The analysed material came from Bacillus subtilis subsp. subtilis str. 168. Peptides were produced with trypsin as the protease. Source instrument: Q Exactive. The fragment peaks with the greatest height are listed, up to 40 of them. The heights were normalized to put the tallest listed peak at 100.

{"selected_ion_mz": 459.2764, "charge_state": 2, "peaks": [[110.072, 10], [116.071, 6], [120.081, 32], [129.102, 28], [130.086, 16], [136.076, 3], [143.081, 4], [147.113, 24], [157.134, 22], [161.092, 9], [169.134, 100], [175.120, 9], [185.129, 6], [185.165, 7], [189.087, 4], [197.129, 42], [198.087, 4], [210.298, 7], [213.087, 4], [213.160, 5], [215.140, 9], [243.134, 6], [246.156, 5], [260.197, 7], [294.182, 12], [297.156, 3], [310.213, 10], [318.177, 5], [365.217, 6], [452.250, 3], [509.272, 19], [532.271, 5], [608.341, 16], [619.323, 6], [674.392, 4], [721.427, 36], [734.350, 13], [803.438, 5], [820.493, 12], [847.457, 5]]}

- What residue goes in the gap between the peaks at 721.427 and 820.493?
  With a residue mass of 99.068, valine (V) matches the gap of 99.066.

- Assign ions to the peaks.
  {"120.081": "F immonium", "129.102": "y1-H2O", "130.086": "y1-NH3", "147.113": "y1", "169.134": "a2", "185.165": "internal VL-CO", "197.129": "b2", "213.160": "internal VL", "294.182": "y2", "310.213": "b3", "365.217": "y3", "452.250": "y4", "509.272": "y5", "608.341": "y6", "721.427": "y7", "820.493": "y8"}

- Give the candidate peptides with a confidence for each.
  PVLVGSAFK [0.99]

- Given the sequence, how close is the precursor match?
  Theoretical m/z 459.2764; mass error 0.0 ppm.